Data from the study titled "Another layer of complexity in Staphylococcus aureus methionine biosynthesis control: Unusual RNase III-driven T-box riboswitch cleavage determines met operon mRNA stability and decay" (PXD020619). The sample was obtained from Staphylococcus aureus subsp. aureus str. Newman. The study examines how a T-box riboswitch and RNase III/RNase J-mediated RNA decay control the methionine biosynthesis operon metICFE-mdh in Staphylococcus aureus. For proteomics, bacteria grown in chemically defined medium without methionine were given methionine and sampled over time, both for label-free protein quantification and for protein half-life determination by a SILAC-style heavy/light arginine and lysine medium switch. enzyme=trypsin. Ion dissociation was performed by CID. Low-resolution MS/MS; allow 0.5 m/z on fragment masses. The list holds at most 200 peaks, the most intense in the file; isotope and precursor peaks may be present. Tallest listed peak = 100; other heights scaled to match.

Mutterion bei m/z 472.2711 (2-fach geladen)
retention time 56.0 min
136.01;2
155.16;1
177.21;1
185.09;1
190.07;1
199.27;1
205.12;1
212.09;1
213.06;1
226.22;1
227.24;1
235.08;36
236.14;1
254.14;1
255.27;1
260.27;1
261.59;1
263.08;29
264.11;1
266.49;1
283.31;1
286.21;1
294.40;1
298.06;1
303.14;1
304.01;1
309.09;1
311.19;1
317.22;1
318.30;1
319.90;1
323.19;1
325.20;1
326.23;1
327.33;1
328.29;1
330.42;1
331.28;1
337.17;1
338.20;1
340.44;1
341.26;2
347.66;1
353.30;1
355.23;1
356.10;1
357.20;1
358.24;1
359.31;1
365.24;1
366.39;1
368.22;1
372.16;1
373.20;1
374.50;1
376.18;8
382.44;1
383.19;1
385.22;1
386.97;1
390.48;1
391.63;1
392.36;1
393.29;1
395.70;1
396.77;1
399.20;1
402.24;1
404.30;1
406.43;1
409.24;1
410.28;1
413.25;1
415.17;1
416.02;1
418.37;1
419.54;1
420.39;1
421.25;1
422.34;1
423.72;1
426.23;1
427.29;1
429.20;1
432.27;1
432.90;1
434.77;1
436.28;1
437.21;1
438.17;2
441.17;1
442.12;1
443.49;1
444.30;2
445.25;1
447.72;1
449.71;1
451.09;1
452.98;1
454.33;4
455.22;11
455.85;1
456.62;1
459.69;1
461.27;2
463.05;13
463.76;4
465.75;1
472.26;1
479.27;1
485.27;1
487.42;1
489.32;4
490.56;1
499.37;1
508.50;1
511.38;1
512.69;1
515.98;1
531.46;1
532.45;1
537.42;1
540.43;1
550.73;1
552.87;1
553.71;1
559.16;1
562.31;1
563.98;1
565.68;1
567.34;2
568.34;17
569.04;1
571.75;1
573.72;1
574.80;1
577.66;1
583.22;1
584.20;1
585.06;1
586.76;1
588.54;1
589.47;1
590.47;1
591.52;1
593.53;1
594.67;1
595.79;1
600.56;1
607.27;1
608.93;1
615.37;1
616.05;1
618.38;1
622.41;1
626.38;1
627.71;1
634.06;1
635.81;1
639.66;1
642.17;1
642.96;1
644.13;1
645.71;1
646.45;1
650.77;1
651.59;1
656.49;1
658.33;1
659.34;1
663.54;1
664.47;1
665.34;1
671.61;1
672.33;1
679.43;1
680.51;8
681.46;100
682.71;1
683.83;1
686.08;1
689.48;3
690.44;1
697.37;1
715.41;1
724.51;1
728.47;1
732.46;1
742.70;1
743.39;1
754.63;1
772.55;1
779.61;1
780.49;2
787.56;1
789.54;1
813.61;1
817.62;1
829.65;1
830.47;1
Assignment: YVLLENGK[Label:13C(6)15N(2)]
Probability: 0.99
Next best: -
Modified residues: a heavy SILAC label on K8 | Molecular formula: C37[13C]6H70N8[15N]2O13 | Calculated monoisotopic mass: 942.5266 Da | Precursor mass error: +1.1 ppm | Explained intensity: 72% | Cleavages seen: 3 of 7 | Protein: Protein/nucleic acid deglycase HchA (hchA, A6QEK3) | Protein positions: 64-71 | Species: Staphylococcus aureus | Measured neutral mass: 942.528 Da
Peak identities: {"235.08": "a2", "263.08": "b2", "376.18": "b3", "455.22": "y4", "461.27": "a4", "463.05": "precursor-H2O^2", "489.32": "b4", "568.34": "y5", "681.46": "y6"}